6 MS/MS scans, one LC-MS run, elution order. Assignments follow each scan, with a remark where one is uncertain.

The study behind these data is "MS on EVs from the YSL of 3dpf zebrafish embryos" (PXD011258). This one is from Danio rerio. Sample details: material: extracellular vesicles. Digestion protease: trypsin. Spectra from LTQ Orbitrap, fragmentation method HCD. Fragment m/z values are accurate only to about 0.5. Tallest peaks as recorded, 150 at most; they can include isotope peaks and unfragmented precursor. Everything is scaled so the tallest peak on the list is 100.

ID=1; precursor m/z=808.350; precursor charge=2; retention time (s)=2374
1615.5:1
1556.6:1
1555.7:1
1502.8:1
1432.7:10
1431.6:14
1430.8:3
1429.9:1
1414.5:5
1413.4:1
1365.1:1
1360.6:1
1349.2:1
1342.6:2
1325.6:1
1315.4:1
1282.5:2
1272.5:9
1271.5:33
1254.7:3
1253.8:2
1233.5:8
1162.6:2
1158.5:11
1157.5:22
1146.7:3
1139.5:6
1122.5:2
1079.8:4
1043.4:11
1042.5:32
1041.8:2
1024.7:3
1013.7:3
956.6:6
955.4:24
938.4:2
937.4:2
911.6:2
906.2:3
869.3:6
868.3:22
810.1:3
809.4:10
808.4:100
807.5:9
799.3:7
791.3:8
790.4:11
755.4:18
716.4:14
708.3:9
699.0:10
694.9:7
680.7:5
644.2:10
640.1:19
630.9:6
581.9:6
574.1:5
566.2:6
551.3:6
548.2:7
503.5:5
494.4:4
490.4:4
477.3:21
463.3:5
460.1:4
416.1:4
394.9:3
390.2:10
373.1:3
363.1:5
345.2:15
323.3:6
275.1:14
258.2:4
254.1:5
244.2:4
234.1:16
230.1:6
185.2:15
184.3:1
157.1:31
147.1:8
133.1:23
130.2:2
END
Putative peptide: ALC(cam)NDSSLDYNESK (firm)
Elemental formula: C65H102N18O28S; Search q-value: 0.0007; Residues whose order the peaks leave open: A1-L2
What each peak is: y1-NH3 130.2 | y1 147.1 | a2 157.1 | b2 185.2 | y2 234.1 | b3 345.2 | y3 363.1 | y4-NH3 460.1 | y4 477.3 | y5 640.1 | b6-NH3 644.2 | y12²⁺ 716.4 | y6 755.4 | parent-H2O²⁺ 799.3 | y7 868.3 | y7 isotope 869.3 | y8-H2O 937.4 | y8 955.4 | y8 isotope 956.6 | y9 1042.5 | y9 isotope 1043.4 | b10-NH3 1122.5 | b10 1139.5 | y10 1157.5 | y10 isotope 1158.5 | y11 1271.5 | y11 isotope 1272.5 | y12-H2O 1413.4 | y12-NH3 1414.5 | y12 1431.6 | y12 isotope 1432.7

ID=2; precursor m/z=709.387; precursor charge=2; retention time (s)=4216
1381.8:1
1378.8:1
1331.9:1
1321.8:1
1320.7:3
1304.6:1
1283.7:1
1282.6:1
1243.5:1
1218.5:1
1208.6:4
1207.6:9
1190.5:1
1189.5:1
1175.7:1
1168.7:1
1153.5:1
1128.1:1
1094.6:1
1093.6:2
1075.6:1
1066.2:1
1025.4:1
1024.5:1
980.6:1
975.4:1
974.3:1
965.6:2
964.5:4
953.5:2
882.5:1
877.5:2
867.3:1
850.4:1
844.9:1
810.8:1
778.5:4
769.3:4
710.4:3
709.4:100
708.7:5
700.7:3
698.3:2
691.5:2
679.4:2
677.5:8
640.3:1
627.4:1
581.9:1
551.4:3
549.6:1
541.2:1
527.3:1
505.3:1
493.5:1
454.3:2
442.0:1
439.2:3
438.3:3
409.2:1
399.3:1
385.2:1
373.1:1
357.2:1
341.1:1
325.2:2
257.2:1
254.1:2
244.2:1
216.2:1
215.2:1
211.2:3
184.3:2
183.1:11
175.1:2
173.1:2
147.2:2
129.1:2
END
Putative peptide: PLNESVVQLYQK (firm)
Elemental formula: C64H104N16O20; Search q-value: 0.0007; Residues whose order the peaks leave open: Y10-Q11
What each peak is: y1-H2O 129.1 | y1 147.2 | a2 183.1 | b2 211.2 | y2-H2O 257.2 | b3 325.2 | y3 438.3 | y7²⁺ 439.2 | b4 454.3 | b5 541.2 | y4 551.4 | b6 640.3 | y5 679.4 | parent-H2O²⁺ 700.7 | y6 778.5 | b8-NH3 850.4 | y7 877.5 | y8 964.5 | y8 isotope 965.6 | b9 980.6 | y9 1093.6 | y9 isotope 1094.6 | y10 1207.6 | y10 isotope 1208.6 | y11 1320.7 | y11 isotope 1321.8

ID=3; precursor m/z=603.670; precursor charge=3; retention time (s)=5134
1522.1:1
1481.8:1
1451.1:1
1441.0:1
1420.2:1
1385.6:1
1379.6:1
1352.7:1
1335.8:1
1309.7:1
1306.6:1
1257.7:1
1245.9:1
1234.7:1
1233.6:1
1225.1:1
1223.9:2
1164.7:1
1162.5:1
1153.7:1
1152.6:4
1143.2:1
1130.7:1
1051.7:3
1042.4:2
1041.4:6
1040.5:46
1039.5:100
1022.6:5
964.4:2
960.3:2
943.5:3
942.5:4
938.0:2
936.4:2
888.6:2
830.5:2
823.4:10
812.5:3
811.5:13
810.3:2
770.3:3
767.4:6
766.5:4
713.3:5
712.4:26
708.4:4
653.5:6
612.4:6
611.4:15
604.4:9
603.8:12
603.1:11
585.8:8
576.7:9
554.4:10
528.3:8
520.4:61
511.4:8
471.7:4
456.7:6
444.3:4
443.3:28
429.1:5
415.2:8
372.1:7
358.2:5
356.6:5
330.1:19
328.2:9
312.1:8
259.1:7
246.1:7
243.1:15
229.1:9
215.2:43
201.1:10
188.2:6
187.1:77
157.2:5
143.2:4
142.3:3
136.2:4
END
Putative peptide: TIIEEAIPMVTGPK(cam)PR (fair)
What each peak is: y1-H2O 157.2 | a2 187.1 | b2 215.2 | y3²⁺ or b4²⁺ 229.1 | b3 328.2 | y8²⁺ 471.7 | y9-H2O²⁺ 511.4 | y9²⁺ 520.4 | y4 554.4 | y10²⁺ 576.7 | y5 611.4 | y6 712.4 | y6 isotope 713.3 | b7 770.3 | y7 811.5 | y7 isotope 812.5 | y8 942.5 | y8 isotope 943.5 | y9-NH3 1022.6 | y9 1039.5 | y9 isotope 1040.5 | y10 1152.6 | y10 isotope 1153.7 | y13 1481.8

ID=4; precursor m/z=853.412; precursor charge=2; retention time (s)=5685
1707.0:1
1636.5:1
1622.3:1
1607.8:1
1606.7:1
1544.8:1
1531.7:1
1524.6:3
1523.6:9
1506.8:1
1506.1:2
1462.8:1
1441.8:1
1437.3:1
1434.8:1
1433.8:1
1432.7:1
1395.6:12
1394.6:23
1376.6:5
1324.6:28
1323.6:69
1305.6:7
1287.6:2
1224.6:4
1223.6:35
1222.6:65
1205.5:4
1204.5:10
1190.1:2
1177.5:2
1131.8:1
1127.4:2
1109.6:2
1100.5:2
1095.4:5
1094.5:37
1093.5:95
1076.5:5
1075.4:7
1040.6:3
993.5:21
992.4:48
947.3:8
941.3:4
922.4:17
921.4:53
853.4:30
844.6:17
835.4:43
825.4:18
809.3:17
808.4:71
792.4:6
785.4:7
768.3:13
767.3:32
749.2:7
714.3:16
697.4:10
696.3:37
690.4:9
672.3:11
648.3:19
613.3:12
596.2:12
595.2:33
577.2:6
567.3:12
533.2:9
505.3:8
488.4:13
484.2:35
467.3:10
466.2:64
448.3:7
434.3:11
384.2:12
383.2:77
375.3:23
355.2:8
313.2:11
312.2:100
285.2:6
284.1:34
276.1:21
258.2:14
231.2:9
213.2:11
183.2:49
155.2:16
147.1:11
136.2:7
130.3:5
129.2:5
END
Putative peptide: (+26)-VGEATETALC(cam)C(cam)LVEK (good)
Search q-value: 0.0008; Residues whose order the peaks leave open: V1-G2
What each peak is: y1-H2O 129.2 | y1 147.1 | a2 155.2 | b2 183.2 | y2-H2O 258.2 | y2 276.1 | a3 284.1 | b3 312.2 | a4 355.2 | y3 375.3 | b4 383.2 | b4 isotope 384.2 | b5-H2O 466.2 | b5-H2O isotope 467.3 | b5 484.2 | y4 488.4 | b6-H2O 595.2 | b6-H2O isotope 596.2 | b6 613.3 | y5 648.3 | b7-H2O 696.3 | b7-H2O isotope 697.4 | b7 714.3 | b8-H2O 767.3 | b8-H2O isotope 768.3 | b8 785.4 | y6 808.4 | y6 isotope 809.3 | parent-H2O²⁺ 844.6 | y7 921.4 | y7 isotope 922.4 | y8 992.4 | y8 isotope 993.5 | b10-H2O 1040.6 | y9-H2O 1075.4 | y9 1093.5 | y9 isotope 1094.5 | y10-H2O 1204.5 | y10 1222.6 | y10 isotope 1223.6 | y11-H2O 1305.6 | y11 1323.6 | y11 isotope 1324.6 | y12-H2O 1376.6 | y12 1394.6 | y12 isotope 1395.6 | y13 1523.6 | y13 isotope 1524.6

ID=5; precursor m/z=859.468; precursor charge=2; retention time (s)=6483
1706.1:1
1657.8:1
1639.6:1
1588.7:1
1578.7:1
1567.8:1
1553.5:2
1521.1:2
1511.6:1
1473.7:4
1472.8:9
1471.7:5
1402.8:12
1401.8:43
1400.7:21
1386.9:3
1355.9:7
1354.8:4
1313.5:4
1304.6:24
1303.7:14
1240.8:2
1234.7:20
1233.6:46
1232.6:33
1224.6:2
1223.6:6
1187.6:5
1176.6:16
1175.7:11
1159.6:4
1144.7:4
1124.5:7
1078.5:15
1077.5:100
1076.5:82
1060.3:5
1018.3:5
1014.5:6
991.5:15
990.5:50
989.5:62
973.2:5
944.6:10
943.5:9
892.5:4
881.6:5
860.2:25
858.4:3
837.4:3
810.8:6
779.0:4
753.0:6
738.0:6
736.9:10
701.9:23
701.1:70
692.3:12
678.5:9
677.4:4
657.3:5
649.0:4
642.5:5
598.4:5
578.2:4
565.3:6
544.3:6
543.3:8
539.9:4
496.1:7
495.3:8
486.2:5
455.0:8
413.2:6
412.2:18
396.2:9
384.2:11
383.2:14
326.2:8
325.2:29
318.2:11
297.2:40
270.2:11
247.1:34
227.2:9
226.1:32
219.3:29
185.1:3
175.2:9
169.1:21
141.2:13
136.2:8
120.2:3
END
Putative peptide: VFAPAGVSPS(fo)VLNLYR (good)
Elemental formula: C80H124N20O22; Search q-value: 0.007; Residues whose order the peaks leave open: V1-F2, S10-V11, N13-Y15
What each peak is: immonium Y 136.2 | y1 175.2 | b2 247.1 | b3 318.2 | b5 486.2 | y8²⁺ 495.3 | b6 543.3 | y4 565.3 | b7 642.5 | y5 678.5 | y13²⁺ 701.1 | y7 892.5 | y8 989.5 | y9 1076.5 | y10 1175.7 | y11 1232.6 | y12 1303.7 | y13 1400.7 | y14 1471.7

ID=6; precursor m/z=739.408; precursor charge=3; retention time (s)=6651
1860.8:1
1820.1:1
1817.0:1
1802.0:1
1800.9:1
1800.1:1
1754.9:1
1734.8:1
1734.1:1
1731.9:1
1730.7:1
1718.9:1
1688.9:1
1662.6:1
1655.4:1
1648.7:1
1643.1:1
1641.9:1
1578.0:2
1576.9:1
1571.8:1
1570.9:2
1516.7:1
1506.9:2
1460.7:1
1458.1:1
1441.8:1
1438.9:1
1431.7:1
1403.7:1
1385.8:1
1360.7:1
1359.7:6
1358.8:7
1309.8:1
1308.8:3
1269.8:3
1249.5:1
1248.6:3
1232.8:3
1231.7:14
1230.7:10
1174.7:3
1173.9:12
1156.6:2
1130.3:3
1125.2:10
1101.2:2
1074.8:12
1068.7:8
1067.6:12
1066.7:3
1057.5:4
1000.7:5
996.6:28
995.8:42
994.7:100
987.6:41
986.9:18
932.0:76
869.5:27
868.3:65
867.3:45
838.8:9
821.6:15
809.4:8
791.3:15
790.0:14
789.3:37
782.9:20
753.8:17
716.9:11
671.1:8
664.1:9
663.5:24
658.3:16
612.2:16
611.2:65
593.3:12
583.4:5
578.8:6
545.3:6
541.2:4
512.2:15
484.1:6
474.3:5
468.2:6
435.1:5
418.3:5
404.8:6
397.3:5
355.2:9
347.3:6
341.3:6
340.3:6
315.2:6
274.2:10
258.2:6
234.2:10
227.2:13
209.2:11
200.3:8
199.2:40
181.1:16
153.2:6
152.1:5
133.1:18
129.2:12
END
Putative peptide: (ac)-ALQEGVAFQYAKPLLAAEVR (fair)
What each peak is: a2 199.2 | b2-H2O 209.2 | b2 227.2 | y2 274.2 | b3 355.2 | y8²⁺ 435.1 | y4 474.3 | b4 484.1 | b5 541.2 | y5 545.3 | b11²⁺ 611.2 | y6 658.3 | y18³⁺ 664.1 | y12-H2O²⁺ 671.1 | y13²⁺ 753.8 | y14²⁺ 789.3 | y15²⁺ 838.8 | y16²⁺ 867.3 | y8 868.3 | y8 isotope 869.5 | y9 996.6 | y10 1067.6 | y10 isotope 1068.7 | y11 1230.7 | y12 1358.8 | y12 isotope 1359.7 | y14 1576.9